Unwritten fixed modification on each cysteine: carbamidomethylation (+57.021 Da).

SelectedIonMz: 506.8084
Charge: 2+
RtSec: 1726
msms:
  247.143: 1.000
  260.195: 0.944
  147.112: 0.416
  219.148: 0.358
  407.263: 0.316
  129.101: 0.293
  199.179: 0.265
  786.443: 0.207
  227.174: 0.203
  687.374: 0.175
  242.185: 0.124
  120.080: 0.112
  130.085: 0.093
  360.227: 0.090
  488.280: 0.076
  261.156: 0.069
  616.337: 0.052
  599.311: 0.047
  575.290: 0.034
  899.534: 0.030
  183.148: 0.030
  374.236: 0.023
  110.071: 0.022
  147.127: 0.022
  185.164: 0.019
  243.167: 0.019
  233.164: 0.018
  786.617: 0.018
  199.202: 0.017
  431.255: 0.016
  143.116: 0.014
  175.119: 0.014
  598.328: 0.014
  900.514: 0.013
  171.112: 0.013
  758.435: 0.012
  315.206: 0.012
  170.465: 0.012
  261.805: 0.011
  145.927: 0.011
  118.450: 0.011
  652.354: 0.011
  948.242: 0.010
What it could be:
1) ILVAQGGLGGK (99%)
Source protein: GTP-binding protein 10 (GTPBP10, A4D1E9)
Residues: 116-126
Taxon: Homo sapiens
Precursor neutral mass: 1011.602 Da
Order taken from the database: none
Ion assignments: 147.112 is y_1 +K, 261.156 is y_3 +GG, 374.236 is y_4 +L, 431.255 is y_5 +G, 488.280 is y_6 +G, 616.337 is y_7 +Q, 687.374 is y_8 +A, 786.443 is y_9 +V, 899.534 is y_10 +L, 227.174 is b_2 +IL, 129.101 is y_1-H2O, 130.085 is y_1-NH3, 599.311 is y_7-NH3, 199.179 is a_2

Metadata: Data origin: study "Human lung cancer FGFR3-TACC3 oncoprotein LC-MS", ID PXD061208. The sample analysed here came from Homo sapiens. Experimental condition: strain: A549; material: cell lysate immunoprecipitate; extract: anti-FLAG immunoprecipitation. The protease here was trypsin. Acquired on Orbitrap Exploris 480 with HCD.